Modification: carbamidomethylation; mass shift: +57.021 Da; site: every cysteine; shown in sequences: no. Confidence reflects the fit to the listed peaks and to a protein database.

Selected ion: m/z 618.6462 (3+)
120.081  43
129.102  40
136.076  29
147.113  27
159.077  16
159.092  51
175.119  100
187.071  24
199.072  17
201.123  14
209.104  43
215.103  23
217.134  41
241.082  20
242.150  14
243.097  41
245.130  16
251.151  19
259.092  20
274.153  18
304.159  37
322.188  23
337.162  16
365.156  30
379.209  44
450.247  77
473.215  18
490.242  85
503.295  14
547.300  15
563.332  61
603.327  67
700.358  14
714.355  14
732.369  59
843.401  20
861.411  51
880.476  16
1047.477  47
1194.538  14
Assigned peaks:
175.119,y1+
304.159,y2+
490.242,y3+
603.327,y4+
732.369,y5+
861.411,y6+
1047.477,y8+
1194.538,y9+
242.150,b2+
379.209,b3+
450.247,b4+
563.332,b5+
473.215,y3-NH3+
714.355,y5-H2O+
843.401,y6-H2O+
159.077,GE-CO internal
187.071,GE internal
209.104,HA internal
217.134,PF-CO internal
241.082,EE-H2O internal
245.130,PF internal
259.092,EE internal
322.188,HAL internal
337.162,QHA internal
120.081,Imm-F
159.092,Imm-W
First choice: IQHALPFGEEELWER [very high]
Elemental formula: C85H124N22O25
Theoretical neutral mass: 1852.9108 Da
Mass error: +3.2 ppm
Intensity explained: 76%
Bond coverage: 12 of 14
Source protein: Segregation and condensation protein A (scpA, Q73PC6)
Taxon: Treponema denticola
Order not shown by the fragments: I1-Q2, G8-E9

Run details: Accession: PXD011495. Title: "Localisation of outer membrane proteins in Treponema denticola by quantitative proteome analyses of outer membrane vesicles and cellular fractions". organism=Treponema denticola ATCC 35405. Digested with trypsin. The fragmentation method was HCD, and the measurements were made on Q Exactive.